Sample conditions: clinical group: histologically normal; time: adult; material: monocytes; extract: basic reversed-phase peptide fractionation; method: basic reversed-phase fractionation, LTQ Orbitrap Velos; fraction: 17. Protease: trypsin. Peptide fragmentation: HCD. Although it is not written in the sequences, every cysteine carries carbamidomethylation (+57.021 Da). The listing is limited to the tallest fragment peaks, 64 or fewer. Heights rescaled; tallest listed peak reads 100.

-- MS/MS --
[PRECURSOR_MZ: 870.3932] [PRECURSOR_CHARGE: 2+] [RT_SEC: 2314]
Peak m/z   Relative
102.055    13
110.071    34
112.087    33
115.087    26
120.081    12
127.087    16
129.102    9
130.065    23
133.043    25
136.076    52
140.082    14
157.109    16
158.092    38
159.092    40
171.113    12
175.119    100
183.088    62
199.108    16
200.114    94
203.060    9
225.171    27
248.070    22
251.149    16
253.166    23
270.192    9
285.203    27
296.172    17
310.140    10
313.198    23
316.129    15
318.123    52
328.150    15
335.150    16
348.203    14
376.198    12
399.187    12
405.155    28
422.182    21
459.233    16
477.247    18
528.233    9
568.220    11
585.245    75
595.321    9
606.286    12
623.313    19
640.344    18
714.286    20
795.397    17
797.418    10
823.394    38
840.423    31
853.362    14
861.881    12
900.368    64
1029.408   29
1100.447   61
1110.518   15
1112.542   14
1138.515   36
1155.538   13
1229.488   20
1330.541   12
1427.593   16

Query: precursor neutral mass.
Take the m/z, subtract 1.00728, multiply what remains by 2, and you get 1738.772 Da.

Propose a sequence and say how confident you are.
[+43.0058]-RLPTEAEWEYSCR [near certain]

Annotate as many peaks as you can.
y1 +R (175.12) | y2 +C (335.15) | y3 +S (422.18) | y4 +Y (585.25) | y5 +E (714.29) | y6 +W (900.37) | y7 +E (1029.41) | y8 +A (1100.45) | y9 +E (1229.49) | y10 +T (1330.54) | y11 +P (1427.59) | b1 +[+43.0058]-R (200.11) | b2 +L (313.20) | b5 +PTE (640.34) | b7 +AE (840.42) | b9 +WE (1155.54) | y1-18 (157.11) | y1-17 (158.09) | y2-17 (318.12) | y3-17 (405.16) | y4-17 (568.22) | b2-17 (296.17) | b5-17 (623.31) | b7-17 (823.39) | b9-17 (1138.52) | a2 (285.20) | p-17^2+ (861.88) | int(PT-28) (171.11) | int(PT) (199.11) | int(SC) (248.07) | int(PTE-18) (310.14) | int(EW) (316.13) | int(PTE) (328.15) | int(PTEA) (399.19) | int(PTEAE) (528.23) | immonium E (102.06) | immonium R-17 (112.09) | immonium C(cam) (133.04) | immonium Y (136.08) | immonium W (159.09)

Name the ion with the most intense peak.
m/z 175.119 = y1; the last residue (R), charge 1+.

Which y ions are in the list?
y1, y2, y3, y4, y5, y6, y7, y8, y9, y10 and y11.